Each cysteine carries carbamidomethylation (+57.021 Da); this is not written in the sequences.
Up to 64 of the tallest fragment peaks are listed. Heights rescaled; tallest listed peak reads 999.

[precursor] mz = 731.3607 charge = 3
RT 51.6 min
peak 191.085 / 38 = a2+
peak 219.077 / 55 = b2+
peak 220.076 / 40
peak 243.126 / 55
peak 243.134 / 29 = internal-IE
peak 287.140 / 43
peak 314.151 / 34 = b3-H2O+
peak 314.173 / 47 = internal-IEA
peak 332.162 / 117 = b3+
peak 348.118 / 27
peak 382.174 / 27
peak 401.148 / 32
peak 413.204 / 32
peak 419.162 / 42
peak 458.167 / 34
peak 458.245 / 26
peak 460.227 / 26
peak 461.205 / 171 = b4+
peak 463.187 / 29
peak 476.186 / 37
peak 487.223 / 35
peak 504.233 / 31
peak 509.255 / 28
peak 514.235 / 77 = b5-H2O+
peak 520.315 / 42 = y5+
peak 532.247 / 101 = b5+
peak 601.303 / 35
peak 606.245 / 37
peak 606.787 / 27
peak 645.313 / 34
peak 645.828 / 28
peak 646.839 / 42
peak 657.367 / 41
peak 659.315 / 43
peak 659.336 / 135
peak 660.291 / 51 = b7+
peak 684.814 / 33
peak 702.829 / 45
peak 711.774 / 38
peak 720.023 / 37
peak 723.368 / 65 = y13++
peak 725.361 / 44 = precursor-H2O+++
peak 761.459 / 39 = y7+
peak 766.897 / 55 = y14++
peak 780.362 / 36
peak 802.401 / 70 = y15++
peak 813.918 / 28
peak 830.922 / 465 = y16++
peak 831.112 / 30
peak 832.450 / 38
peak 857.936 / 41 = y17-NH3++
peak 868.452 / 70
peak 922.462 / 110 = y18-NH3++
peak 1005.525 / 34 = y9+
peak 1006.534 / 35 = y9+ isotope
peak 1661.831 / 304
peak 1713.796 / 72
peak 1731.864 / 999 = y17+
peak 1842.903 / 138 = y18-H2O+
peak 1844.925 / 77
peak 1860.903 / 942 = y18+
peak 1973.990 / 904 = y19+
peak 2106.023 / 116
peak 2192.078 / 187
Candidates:
#1 SMIEAGASGVHFEDQLSSAKK 99%
PTMs: none
Formula: C93H150N26O33S
Share of listed intensity explained: 69%
Bonds covered: 10 of 20
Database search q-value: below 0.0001
Residues whose order the peaks leave open: S1-M2, G9-F12, E13-D14, Q15-L16, S17-K21

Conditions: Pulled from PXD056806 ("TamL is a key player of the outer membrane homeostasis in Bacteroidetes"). Organism of origin: Flavobacterium johnsoniae. Outer membrane or OMV proteins digested by FASP with trypsin; nanoLC (C18 Aurora 25 cm, 60 min gradient) on timsTOF Pro with DDA-PASEF. Sample details: medium: CYE medium. Protein digestion was performed with trypsin. Data acquired on timsTOF Pro.